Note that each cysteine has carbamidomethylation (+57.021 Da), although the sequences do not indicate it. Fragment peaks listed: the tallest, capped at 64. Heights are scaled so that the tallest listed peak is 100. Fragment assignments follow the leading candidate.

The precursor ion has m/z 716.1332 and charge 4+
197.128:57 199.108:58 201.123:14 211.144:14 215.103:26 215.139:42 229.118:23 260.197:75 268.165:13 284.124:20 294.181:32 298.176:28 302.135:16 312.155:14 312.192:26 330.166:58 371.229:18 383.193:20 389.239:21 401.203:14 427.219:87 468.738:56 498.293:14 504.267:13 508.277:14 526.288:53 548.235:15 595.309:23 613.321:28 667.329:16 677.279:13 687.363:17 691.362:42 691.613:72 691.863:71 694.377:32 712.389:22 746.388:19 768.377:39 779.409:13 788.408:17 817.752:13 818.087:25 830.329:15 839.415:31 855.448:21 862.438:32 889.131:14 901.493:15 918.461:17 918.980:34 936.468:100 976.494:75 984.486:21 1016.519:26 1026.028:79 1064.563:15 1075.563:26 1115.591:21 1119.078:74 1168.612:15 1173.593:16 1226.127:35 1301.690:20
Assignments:
* 936.468 = y8
* 427.219 = internal-PTLD
* 1026.028 = y17²⁺
* 260.197 = y2
* 976.494 = y16²⁺
* 1119.078 = y19²⁺
* 691.613 = y24⁴⁺ iso1
* 691.863 = y24⁴⁺ iso2
* 330.166 = internal-TLD
* 199.108 = internal-PT
* 197.128 = b2
* 468.738 = y8²⁺
* 526.288 = b5
* 215.139 = internal-TL
* 691.362 = y24⁴⁺
* 768.377 = y6
* 1226.127 = y21²⁺
* 918.980 = y15²⁺
* 862.438 = y14²⁺
* 294.181 = internal-PTL-H2O
* 694.377 = b7-H2O
* 839.415 = y7
* 613.321 = internal-PTLDVS
* 298.176 = b3
* 215.103 = internal-DV
* 312.192 = internal-PTL
* 1075.563 = y18²⁺
* 818.087 = y21³⁺ iso1
* 229.118 = internal-LD
* 712.389 = b7
* 855.448 = y22³⁺
* 389.239 = y3
* 284.124 = internal-DVS-H2O
* 746.388 = y19³⁺
* 371.229 = y3-H2O
* 918.461 = y8-H2O
* 667.329 = y5
* 302.135 = internal-DVS
* 1168.612 = y20²⁺
* 548.235 = internal-PATYD
* 1064.563 = y9
* 401.203 = internal-DVSV
* 312.155 = internal-TLD-H2O
* 889.131 = y23³⁺
* 508.277 = b5-H2O
* 498.293 = a5
* 201.123 = internal-LD-CO
* 817.752 = y21³⁺
* 504.267 = y4
* 779.409 = y20³⁺
* 677.279 = internal-PATYDE
Sequences that fit:
* VPTLDVSVVDLTCRLEKPATYDEIK (very high, 99%)
Chemical formula: C126H209N31O42S
Monoisotopic mass: 2860.4892 Da
Bond coverage: 19 of 24
Source protein: Glyceraldehyde-3-phosphate dehydrogenase (Cthe_0137, A3DBP9)
Protein positions: 234-258
Observed mass: 2860.504 Da
Order not fixed by the main ion series: T12-E16, I24-K25

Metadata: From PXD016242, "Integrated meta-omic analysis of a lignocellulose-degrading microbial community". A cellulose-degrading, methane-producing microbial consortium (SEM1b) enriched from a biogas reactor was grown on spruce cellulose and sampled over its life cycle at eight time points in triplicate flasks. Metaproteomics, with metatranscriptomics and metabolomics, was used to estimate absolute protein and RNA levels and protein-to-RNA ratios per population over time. Sample conditions: organism: SEM1b microbial consortium (Ruminiclostridium thermocellum, Coprothermobacter proteolyticus, Methanothermobacter thermautotrophicus and others); material: cells from culture; medium: spruce cellulose medium; time: 23 h. The digest was prepared with trypsin. Instrument: Q Exactive (fragmentation by HCD).